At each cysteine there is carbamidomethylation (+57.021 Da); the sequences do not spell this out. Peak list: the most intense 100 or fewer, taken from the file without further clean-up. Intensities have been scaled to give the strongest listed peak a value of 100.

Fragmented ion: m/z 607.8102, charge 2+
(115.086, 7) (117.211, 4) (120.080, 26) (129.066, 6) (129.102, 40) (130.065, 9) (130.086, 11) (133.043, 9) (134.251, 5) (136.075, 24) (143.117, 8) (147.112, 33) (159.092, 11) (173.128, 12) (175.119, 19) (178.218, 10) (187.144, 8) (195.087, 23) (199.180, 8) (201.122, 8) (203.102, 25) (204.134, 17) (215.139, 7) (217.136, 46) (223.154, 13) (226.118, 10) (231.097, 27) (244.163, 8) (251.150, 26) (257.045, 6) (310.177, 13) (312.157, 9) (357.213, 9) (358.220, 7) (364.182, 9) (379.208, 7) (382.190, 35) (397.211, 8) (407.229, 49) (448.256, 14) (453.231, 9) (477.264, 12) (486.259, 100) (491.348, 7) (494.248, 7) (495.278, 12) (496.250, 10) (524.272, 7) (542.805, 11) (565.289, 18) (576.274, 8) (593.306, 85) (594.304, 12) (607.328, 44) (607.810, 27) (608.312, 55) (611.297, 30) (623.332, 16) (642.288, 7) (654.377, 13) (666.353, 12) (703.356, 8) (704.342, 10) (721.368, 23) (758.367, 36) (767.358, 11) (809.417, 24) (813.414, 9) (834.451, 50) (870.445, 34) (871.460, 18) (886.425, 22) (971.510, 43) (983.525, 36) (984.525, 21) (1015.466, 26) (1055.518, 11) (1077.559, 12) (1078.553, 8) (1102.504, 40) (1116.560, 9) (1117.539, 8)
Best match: HGLWICPFGK
Reliability: 90%
Molecular formula: C58H83N15O12S; Bond coverage: 6 of 9; Species: Homo sapiens; Observed mass: 1213.606 Da
Matched peaks: 129.10 (y1-H2O); 147.11 (y1); 607.81 (parent^2); 120.08 (Imm-F); 721.37 (y6); 195.09 (b2); 204.13 (y2); 448.26 (y4); 1077.56 (y9); 767.36 (b6); 130.09 (y1-NH3); 159.09 (Imm-W); 704.34 (y6-NH3); 133.04 (Imm-C(cam)); 1078.55 (y9+i); 494.25 (b4)

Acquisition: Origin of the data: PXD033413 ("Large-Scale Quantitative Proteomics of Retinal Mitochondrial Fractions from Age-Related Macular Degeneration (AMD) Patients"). Biological source: Homo sapiens. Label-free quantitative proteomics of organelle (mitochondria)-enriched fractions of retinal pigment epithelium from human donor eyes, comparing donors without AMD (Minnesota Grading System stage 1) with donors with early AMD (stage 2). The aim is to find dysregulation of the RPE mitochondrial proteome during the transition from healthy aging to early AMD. Sample conditions: material: retinal pigment epithelium, organelle-enriched fraction; clinical group: no AMD (Minnesota Grading System stage 1). Proteins were proteolysed with trypsin. The peptides were measured on Orbitrap Fusion Lumos.